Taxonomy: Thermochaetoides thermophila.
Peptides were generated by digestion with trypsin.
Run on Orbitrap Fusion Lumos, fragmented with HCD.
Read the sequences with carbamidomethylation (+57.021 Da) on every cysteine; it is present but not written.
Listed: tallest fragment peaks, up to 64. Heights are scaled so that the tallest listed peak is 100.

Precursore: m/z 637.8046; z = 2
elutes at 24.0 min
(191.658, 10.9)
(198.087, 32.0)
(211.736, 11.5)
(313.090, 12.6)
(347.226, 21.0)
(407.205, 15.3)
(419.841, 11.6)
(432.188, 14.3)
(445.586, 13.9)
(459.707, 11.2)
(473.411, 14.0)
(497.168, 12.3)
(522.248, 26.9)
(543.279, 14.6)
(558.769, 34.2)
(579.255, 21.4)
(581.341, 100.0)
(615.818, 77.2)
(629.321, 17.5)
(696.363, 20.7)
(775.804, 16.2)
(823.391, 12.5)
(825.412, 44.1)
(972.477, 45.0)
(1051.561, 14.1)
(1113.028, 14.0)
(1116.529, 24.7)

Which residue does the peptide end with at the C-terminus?
Lysine, K.

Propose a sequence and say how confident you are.
GTGSFEDPHTVK (secure)

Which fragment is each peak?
{"198.087": "b3-H2O", "347.226": "y3", "432.188": "b5-H2O", "558.769": "y10++", "581.341": "y5", "696.363": "y6", "825.412": "y7", "972.477": "y8", "1116.529": "y10"}